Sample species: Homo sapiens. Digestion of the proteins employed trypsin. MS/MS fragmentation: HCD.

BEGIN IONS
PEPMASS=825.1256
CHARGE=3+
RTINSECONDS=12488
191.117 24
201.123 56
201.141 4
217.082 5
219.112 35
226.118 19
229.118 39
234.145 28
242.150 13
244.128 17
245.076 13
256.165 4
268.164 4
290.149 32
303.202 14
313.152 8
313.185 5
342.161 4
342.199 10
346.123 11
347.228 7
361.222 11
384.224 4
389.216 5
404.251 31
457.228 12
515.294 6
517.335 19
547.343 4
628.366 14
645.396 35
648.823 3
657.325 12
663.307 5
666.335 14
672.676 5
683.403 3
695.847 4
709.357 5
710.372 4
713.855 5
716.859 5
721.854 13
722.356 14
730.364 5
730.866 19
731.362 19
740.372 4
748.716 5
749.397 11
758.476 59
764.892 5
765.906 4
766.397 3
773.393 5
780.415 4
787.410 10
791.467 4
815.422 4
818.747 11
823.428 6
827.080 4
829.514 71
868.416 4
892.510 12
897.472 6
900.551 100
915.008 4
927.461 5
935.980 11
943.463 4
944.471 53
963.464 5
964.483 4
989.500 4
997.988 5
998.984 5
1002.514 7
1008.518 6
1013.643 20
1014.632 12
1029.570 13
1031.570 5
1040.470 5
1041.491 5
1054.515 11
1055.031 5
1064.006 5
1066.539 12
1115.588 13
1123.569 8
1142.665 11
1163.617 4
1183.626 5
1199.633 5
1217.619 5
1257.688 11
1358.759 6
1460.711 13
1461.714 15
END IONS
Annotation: 303.202 = y3 | 404.251 = y4 | 517.335 = y5 | 645.396 = y6 | 758.476 = y7 | 829.514 = y8 | 900.551 = y9 | 1013.643 = y10 | 1142.665 = y11 | 1257.688 = y12 | 1358.759 = y13 | 219.112 = b2 | 290.149 = b3 | 389.216 = b4 | 730.364 = b7 | 1002.514 = b9 | 1115.588 = b10 | 666.335 = b12²⁺ | 1460.711 = b13 | 730.866 = b13²⁺ | 787.410 = b14²⁺ | 628.366 = y6-NH3 | 1199.633 = b11-NH3 | 657.325 = b12-H2O²⁺ | 721.854 = b13-H2O²⁺ | 722.356 = b13-NH3²⁺ | 191.117 = a2 | 361.222 = a4 | 217.082 = int(TD) | 242.150 = int(LQ) | 245.076 = int(DE) | 256.165 = int(LAA) | 313.185 = int(ALQ) | 346.123 = int(TDE) | 384.224 = int(AALQ) | 731.362 = b13²⁺ 13C | 1461.714 = b13 13C
Peptide candidates:
* FAAVGFHK[+43.0058]TLTDELAALQITGVK | fairly high, 90%
Monoisotopic mass: 2472.3377 Da | Protein match: Estradiol 17-beta-dehydrogenase 11 (HSD17B11, Q8NBQ5) | Position in protein: 190-212 | Organism: Homo sapiens